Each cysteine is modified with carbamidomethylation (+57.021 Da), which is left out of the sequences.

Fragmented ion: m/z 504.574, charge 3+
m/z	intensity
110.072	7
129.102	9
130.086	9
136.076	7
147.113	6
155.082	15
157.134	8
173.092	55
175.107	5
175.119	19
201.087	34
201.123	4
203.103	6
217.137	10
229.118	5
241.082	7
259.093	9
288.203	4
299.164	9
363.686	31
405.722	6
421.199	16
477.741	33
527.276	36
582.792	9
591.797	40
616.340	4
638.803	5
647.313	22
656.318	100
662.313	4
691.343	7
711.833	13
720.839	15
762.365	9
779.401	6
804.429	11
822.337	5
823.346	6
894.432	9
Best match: AEEEVIDEHRER - 99%
PTMs: none; Chemical formula: C61H98N20O25; Theoretical neutral mass: 1510.7012 Da; Cleavages seen: 9 of 11; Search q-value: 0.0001
Peak labels:
  175.119 y1
  299.164 y4++
  363.686 y5++
  421.199 y6++
  477.741 y7++
  527.276 y8++
  591.797 y9++
  656.318 y10++
  720.839 y11++
  201.087 b2
  582.792 y9-H2O++
  647.313 y10-H2O++
  711.833 y11-H2O++
  173.092 a2
  201.123 int EV-CO
  229.118 int EV
  241.082 int EE-H2O
  259.093 int EE
  110.072 immonium H

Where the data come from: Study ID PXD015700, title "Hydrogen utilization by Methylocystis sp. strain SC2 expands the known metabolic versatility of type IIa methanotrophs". Derived from Methylocystis hydrogenophila. The enzyme used for digestion was trypsin. The data come from Q Exactive.